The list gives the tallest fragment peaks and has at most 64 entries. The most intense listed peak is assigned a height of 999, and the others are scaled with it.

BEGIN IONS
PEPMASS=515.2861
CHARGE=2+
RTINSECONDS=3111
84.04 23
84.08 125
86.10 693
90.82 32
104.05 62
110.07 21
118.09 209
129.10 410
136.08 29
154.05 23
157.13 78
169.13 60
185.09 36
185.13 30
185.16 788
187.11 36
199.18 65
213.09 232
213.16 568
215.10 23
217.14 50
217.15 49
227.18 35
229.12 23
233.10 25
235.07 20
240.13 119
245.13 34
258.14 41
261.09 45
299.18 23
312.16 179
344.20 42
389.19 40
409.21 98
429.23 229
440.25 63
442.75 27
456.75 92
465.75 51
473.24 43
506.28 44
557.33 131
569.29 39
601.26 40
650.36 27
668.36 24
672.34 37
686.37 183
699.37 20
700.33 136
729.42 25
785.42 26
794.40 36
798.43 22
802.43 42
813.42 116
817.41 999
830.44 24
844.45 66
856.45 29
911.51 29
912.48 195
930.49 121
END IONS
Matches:
- VLMEKPDVV [0.99]
Modified residues: none | Monoisotopic mass: 1028.5576 Da | Precursor mass error: +0.0 ppm | Share of listed intensity explained: 80% | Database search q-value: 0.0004 | Protein's organism: Homo sapiens | Measured neutral mass: 1028.558 Da
Marked peaks: 84.04 imm E-H2O, 84.08 imm K-NH3, 86.10 imm L/I, 104.05 imm M, 118.09 y1, 185.09 internal PD-CO, 185.16 a2, 187.11 internal DV-CO, 213.09 internal PD, 213.16 b2, 215.10 internal DV, 217.14 internal LM-CO, 217.15 y2, 233.10 internal ME-CO, 240.13 internal EK-H2O, 245.13 internal LM, 258.14 internal EK, 261.09 internal ME, 312.16 internal PDV, 344.20 b3, 389.19 internal MEK, 409.21 y7^2, 429.23 y4, 440.25 internal KPDV, 456.75 b8^2, 465.75 y8^2, 473.24 b4, 506.28 parent-H2O^2, 557.33 y5, 668.36 y6-H2O, 686.37 y6, 785.42 a7, 813.42 b7, 817.41 y7, 912.48 b8, 930.49 y8

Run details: Taxon: Homo sapiens. Experimental condition: run type: fraction series; strain: SK-N-MC expressing HLA-A*02:01; material: cells; health: Ewing sarcoma; treatment: interferon gamma; dose: 100 IU/mL; time: 24 h; extract: HLA class I peptides (bb7.2 immunoprecipitation); fraction: 7. Digestion: none; peptides measured without protease treatment. Instrument: Orbitrap Fusion, HCD.